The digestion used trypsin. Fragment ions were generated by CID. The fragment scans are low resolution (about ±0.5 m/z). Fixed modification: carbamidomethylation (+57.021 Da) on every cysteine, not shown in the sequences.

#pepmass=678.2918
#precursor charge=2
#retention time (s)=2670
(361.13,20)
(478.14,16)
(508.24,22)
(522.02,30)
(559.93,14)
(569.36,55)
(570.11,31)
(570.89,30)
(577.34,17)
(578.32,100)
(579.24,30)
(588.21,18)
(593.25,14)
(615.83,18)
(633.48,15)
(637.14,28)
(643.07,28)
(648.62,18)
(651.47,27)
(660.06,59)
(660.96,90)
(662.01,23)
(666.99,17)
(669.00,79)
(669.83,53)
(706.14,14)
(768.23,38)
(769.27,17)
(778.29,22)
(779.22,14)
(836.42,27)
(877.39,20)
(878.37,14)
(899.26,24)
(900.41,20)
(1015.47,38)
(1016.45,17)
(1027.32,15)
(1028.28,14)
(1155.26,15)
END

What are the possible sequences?
TVQQMMDTMDR [secure, 99%]

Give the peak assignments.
{"y4": 522.02, "y9++": 578.32, "b5": 588.21, "y5": 637.14, "precursor-H2O++": 669.00, "y6": 768.23, "y6 M+1": 769.27, "y7": 899.26, "y8": 1027.32, "y9": 1155.26}

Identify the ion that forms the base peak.
The m/z 578.32 peak is y9++, meaning the last 9 residues (QQMMDTMDR), charge 2+.